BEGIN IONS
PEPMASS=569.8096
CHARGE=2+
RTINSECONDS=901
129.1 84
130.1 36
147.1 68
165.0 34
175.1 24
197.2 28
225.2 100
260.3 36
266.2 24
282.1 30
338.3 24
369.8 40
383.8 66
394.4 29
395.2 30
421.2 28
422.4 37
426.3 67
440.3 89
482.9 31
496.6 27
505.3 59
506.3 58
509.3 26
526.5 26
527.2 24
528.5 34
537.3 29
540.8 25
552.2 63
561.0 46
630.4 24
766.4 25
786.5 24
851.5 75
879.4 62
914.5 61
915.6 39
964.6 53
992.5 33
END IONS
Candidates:
1. SHQRPC[+57.0215]LLK: secure, 99%
Modified residues: carbamidomethylation on C6; Molecular formula: C48H83N17O13S; Calculated mass: 1137.6077 Da; Protein: Aldehyde dehydrogenase family 3 member A2 (ALDH3A2, P51648); Neutral mass: 1137.605 Da; Specificity: one end was not made by the enzyme; Order not shown by the fragments: P5-C6
Assignments:
129.1  y1-H2O
147.1  y1
197.2  a2
225.2  b2
260.3  y2
383.8  b6²⁺
440.3  b7²⁺
509.3  b4
526.5  y8²⁺
561.0  prec-H2O²⁺
630.4  y5
766.4  b6
786.5  y6
879.4  b7
914.5  y7
915.6  y7 isotope
992.5  b8

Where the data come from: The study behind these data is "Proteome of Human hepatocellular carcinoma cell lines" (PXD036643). Sample organism: Homo sapiens. Protease used: trypsin. The instrument in this experiment was Q Exactive HF; ions were fragmented by HCD. Expect fragment mass errors of up to 0.5 m/z.